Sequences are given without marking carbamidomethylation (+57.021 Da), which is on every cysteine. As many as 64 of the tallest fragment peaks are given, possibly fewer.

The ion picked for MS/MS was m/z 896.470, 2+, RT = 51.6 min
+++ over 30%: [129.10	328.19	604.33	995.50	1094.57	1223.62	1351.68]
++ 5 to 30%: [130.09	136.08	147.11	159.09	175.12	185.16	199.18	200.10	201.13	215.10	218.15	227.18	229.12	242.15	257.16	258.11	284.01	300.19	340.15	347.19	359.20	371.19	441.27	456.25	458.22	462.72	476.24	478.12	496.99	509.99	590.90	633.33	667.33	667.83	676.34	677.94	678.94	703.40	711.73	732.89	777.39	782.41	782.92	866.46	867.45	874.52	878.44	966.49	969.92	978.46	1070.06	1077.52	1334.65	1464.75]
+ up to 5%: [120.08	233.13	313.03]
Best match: LDVIQEVEYVKEEAK [almost certain]
Chemical formula: C80H130N18O28
Theoretical neutral mass: 1790.9302 Da
Backbone bonds with an ion: 13 of 14
Species: Homo sapiens
Precursor neutral mass: 1790.925 Da
Order not fixed by the main ion series: L1-D2
Fragment assignments:
  129.10 y1-H2O
  130.09 y1-NH3
  136.08 imm. Y
  147.11 y1
  201.13 a2
  215.10 int DV
  218.15 y2
  229.12 b2
  242.15 int IQ
  258.11 int QE
  300.19 a3
  328.19 b3
  347.19 y3
  371.19 int IQE
  441.27 b4
  458.22 y4-H2O
  476.24 y4
  604.33 y5
  667.33 y11-H2O^2+
  667.83 y11-NH3^2+
  676.34 y11^2+
  703.40 y6
  732.89 y12^2+
  866.46 y7
  995.50 y8
  1094.57 y9
  1223.62 y10
  1334.65 y11-NH3
  1351.68 y11
  1464.75 y12

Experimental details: Source species: Homo sapiens. The fragmentation method was HCD.